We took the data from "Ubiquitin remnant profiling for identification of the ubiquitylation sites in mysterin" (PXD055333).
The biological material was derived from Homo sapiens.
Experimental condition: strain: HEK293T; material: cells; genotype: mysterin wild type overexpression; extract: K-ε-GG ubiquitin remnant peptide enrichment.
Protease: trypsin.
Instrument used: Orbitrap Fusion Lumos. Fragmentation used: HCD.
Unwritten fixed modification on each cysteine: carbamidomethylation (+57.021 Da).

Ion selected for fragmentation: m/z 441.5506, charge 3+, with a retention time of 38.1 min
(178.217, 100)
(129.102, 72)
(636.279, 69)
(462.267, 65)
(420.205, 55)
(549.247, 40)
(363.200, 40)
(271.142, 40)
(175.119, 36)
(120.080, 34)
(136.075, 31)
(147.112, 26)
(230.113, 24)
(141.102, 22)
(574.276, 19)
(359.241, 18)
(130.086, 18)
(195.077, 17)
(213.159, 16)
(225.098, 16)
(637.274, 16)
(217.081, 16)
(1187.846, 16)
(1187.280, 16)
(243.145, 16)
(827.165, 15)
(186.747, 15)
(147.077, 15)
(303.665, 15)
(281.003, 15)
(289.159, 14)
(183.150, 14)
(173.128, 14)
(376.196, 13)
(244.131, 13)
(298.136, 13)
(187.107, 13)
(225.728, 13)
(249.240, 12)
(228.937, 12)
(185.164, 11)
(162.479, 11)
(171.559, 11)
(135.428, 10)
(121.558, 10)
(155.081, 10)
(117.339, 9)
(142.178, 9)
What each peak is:
- 636.279: y5
- 420.205: y3
- 549.247: y4
- 175.119: y1
- 574.276: b4
- 289.159: y2
Leading candidate: TK[GG]TEISEMNR (99%)
Mods: a diglycine remnant of ubiquitin on K2 | Elemental formula: C52H91N17O21S | Monoisotopic mass: 1321.6296 Da | Bonds covered: 6 of 9 | Source protein: Keratin, type II cytoskeletal 8 (KRT8, P05787) | Precursor neutral mass: 1321.630 Da